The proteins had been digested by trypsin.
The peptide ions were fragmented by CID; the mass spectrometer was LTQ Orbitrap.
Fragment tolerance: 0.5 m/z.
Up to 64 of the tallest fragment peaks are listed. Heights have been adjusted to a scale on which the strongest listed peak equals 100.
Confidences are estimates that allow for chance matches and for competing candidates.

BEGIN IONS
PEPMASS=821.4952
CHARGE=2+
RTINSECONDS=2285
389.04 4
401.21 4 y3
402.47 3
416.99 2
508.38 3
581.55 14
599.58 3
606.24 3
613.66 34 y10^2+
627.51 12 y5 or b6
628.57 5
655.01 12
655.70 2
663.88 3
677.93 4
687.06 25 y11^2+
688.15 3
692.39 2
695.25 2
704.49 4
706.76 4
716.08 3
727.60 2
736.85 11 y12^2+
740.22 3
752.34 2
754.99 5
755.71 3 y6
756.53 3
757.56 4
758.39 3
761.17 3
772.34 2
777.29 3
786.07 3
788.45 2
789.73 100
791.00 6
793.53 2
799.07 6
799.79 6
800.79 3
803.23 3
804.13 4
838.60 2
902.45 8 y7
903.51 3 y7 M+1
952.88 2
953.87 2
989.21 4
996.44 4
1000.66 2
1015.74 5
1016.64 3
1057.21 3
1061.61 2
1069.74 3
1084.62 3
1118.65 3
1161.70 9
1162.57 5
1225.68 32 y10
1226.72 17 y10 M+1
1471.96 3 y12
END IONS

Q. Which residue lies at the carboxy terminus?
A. Arginine, symbol R.

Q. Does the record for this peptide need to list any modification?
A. Yes. Modification entry: oxidation on M8.

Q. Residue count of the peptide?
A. A total of 14 residues.

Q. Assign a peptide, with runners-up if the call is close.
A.
1. VAVFPLLM(ox)KPELIR | confident, 99%

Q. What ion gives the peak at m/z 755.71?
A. The ion y6 gives the peak at m/z 755.71; it corresponds to the last 6 residues (KPELIR), charge 1+.

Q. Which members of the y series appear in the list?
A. y3, y6, y7, y10, y11 and y12.

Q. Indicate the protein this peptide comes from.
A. glycine--tRNA ligase (Tb11.01.1400, Q383W5), residues 512 to 525.

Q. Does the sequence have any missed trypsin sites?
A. None.